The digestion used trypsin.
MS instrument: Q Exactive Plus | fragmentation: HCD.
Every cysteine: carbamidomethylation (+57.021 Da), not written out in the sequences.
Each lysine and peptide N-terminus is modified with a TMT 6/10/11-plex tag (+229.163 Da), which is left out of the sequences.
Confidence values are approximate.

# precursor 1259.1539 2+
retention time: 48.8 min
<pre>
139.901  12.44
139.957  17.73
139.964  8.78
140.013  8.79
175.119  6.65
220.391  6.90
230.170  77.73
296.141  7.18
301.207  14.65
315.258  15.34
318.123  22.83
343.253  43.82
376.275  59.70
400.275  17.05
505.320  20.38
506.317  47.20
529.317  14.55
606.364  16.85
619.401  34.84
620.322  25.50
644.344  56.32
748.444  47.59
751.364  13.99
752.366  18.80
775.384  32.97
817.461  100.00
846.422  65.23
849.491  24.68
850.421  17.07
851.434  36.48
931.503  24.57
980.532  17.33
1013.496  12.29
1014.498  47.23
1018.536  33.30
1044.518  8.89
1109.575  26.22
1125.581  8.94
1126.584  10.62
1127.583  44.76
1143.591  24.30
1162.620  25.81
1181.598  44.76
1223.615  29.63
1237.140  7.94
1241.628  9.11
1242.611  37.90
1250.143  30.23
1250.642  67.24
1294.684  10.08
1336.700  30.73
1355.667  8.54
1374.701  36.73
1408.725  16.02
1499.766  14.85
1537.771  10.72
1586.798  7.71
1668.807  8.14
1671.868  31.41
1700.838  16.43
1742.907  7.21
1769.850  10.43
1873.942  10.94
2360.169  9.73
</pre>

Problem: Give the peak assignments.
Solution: 230.170 (intact tag), 315.258 (a1), 343.253 (b1), 376.275 (y1), 505.320 (y2), 506.317 (b2), 606.364 (y3), 619.401 (b3), 748.444 (b4), 817.461 (y5), 849.491 (b5), 931.503 (y6), 980.532 (b6), 1018.536 (y7), 1109.575 (b7), 1181.598 (y8), 1223.615 (b8), 1250.143 (precursor-H2O(2+)), 1250.642 (precursor-NH3(2+)), 1294.684 (y9), 1336.700 (b9), 1408.725 (y10), 1499.766 (b10), 1537.771 (y11), 1586.798 (b11), 1668.807 (y12), 1700.838 (b12), 1769.850 (y13)

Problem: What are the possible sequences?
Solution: LYLETMENIYSNPNTEK, 99%

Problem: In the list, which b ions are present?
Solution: b1, b2, b3, b4, b5, b6, b7, b8, b9, b10, b11 and b12.